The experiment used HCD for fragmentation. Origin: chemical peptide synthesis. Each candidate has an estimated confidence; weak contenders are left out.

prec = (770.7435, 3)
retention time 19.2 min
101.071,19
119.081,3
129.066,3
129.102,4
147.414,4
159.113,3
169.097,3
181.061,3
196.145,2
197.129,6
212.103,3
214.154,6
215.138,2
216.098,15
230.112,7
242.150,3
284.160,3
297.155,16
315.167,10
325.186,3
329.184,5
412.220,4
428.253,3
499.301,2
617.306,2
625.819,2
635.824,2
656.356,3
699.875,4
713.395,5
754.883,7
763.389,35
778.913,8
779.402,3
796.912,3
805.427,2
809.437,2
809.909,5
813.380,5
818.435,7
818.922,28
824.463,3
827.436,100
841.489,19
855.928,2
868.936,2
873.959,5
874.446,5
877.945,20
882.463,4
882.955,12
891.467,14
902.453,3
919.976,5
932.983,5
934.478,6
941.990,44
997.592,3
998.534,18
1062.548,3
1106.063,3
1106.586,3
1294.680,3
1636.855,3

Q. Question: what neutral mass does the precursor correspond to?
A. Multiplying (m/z − 1.00728) by 3 gives a neutral mass of 2309.209 Da.

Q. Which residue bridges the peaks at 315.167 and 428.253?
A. Observed difference: 113.086. Matching residue: leucine or isoleucine (L/I). Residue mass: 113.084.

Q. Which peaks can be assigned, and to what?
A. 841.489 = y8 | 997.592 = y9 +R | 499.301 = y9 2+ | 656.356 = y12 2+ +GQE | 699.875 = y13 2+ +S | 778.913 = y15 2+ +GT | 827.436 = y16 2+ +P | 891.467 = y17 2+ +Q | 941.990 = y18 2+ +T | 998.534 = y19 2+ +I | 315.167 = b3 +VSQ | 428.253 = b4 +I | 129.102 = y1-H2O | 824.463 = y8-NH3 | 1294.680 = y12-NH3 | 1636.855 = y16-NH3 | 818.435 = y16-H2O 2+ | 818.922 = y16-NH3 2+ | 882.463 = y17-H2O 2+ | 882.955 = y17-NH3 2+ | 932.983 = y18-H2O 2+ | 169.097 = b2-H2O | 297.155 = b3-H2O | 159.113 = a2 | 197.129 = internal IT-H2O | 212.103 = internal TQ-H2O | 214.154 = internal QI-CO | 215.138 = internal IT | 216.098 = internal SQ | 230.112 = internal TQ | 242.150 = internal QI | 329.184 = internal SQI | 101.071 = imm(Q)

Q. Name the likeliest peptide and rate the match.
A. {"VSQITQPGTSGQERPPSRVASK": "99%"}

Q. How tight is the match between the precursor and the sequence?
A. With a calculated m/z of 770.7435, the error comes to 0.0 ppm.

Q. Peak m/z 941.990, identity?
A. m/z 941.990 is y18 2+: the last 18 residues (TQPGTSGQERPPSRVASK), charge 2+.

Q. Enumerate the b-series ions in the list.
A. b3 and b4.